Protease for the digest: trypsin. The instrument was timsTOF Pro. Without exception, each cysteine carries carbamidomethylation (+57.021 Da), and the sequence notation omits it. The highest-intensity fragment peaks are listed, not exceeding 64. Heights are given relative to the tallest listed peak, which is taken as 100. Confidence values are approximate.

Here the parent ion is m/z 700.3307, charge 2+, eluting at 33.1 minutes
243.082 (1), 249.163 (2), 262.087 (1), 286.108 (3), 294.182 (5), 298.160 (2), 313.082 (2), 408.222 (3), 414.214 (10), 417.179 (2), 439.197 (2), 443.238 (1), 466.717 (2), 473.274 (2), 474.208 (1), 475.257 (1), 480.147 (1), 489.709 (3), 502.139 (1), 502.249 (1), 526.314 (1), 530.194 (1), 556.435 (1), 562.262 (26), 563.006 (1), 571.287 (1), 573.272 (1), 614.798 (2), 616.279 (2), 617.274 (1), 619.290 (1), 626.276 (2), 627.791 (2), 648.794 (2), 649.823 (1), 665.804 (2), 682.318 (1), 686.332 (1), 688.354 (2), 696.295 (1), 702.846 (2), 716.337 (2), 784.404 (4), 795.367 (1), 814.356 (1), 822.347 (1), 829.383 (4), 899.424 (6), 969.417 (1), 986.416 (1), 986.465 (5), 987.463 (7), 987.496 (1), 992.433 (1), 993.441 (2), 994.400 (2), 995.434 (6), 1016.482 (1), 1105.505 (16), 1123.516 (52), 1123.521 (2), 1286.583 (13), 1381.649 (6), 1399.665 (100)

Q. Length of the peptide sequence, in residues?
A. 11 residues in total.

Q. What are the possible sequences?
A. LYHSDVNYNFK
ID confidence: very likely

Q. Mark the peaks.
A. 249.16 a2; 294.18 y2; 408.22 y3; 414.21 b3; 439.20 internal HSDV; 562.26 y9^2+; 571.29 y4; 616.28 b5; 784.40 y6; 829.38 b7; 899.42 y7; 969.42 y8-NH3; 986.47 y8; 992.43 b8; 1105.51 y9-H2O; 1123.52 y9; 1286.58 y10; 1399.67 parent

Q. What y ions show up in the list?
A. y2, y3, y4, y6, y7, y8, y9 and y10.

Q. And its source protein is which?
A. Outer membrane receptor proteins, mostly Fe transport (SAMN05444388_10813, A0A1M5R4S5), residues 515 to 525.

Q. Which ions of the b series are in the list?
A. b3, b5, b7 and b8.